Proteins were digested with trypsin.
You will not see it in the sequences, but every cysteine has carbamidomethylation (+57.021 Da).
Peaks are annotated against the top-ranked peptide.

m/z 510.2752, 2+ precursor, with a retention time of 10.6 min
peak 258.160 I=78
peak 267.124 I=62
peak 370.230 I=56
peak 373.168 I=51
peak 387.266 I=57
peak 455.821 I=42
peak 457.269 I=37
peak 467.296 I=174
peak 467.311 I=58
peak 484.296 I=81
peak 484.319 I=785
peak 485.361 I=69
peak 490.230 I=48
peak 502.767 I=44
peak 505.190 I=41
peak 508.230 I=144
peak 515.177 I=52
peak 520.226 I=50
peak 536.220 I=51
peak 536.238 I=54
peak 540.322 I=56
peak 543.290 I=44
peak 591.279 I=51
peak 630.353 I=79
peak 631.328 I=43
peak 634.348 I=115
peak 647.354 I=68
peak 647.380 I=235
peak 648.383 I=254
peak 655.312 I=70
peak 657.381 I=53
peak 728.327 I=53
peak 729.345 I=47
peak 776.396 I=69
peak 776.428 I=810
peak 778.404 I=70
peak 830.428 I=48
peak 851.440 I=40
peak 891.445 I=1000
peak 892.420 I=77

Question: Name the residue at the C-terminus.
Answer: Arginine, R.

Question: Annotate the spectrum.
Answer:
ion	m/z
y3	387.27
y4	484.32
y5	647.38
y6	776.43
y7	891.45
b3	373.17
b4	536.24
y4-17	467.30
y5-17	630.35
b6-17	729.35
int DEYP	505.19

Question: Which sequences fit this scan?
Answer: KDEYPLVR
Match probability: 99%

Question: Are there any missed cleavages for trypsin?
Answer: Missed cleavages: 1; C-terminal to K1.

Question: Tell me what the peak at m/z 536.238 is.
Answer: That's b4 at m/z 536.238, in other words the first 4 residues (KDEY), charge 1+.